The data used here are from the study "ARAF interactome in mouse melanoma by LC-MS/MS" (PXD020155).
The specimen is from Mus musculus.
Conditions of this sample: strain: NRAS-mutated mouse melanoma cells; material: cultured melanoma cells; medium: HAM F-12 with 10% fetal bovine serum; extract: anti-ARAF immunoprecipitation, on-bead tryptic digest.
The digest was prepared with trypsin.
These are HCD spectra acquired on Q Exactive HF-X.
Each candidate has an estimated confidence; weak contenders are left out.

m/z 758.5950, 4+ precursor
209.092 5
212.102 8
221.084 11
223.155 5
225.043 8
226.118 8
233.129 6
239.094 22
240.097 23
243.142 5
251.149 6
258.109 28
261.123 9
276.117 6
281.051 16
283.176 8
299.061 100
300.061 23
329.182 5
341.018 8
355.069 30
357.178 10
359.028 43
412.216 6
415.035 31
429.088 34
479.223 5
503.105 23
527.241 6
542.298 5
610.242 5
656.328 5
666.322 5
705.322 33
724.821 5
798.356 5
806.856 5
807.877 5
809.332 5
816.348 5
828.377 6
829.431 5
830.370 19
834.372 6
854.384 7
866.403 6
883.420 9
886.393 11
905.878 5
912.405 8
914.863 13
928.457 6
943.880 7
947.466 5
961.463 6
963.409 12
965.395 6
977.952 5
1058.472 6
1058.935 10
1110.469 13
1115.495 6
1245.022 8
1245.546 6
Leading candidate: STSVPAPYISVTPDASPNVFEEPESNMK with a calcium ion in place of two protons (+37.947 Da); the site is not settled
Assignment confidence: 40%
Also possible: none
Peak annotations: b3-18 = 258.109, y2-17 = 261.123, b3 = 276.117, b4-18 = 357.178, y4 = 479.223, y6 = 705.322, y7-18 = 816.348, y7 = 834.372, y16-18^2+ = 905.878, y16^2+ = 914.863, y8 = 963.409, y17^2+ = 965.395, y9 = 1110.469, y22^2+ = 1245.022